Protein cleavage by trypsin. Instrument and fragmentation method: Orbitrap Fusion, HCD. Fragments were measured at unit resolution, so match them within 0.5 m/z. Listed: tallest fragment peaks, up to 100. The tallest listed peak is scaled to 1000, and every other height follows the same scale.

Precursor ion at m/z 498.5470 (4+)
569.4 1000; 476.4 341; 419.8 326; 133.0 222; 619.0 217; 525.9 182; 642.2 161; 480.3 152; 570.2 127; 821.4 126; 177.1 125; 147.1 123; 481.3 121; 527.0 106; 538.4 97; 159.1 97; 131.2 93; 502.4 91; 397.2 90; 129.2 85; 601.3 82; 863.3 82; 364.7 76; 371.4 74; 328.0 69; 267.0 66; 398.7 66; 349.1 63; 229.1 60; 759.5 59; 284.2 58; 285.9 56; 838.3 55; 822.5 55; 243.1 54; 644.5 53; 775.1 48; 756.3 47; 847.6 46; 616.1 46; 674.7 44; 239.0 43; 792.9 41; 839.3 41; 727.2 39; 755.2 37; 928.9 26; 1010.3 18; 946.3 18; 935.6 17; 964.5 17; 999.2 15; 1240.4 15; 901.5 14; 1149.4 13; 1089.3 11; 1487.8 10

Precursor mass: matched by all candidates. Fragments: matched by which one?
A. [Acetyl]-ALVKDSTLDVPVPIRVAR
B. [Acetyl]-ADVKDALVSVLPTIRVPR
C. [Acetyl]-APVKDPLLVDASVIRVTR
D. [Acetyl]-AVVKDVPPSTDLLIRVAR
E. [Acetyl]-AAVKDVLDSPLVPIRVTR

B ([Acetyl]-ADVKDALVSVLPTIRVPR). The counts of b and y ions that match are 1 for A, 13 for B, 4 for C, 6 for D and 8 for E.

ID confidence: 99%
Fragment ions:
569.4 → y10++
476.4 → y8++
419.8 → y7++
619.0 → y11++
525.9 → y9++
642.2 → b6
821.4 → y7-NH3
328.0 → b3
229.1 → b2
759.5 → y14-H2O++
285.9 → b5++
838.3 → y7
822.5 → y7-NH3 iso1
727.2 → a7
755.2 → b7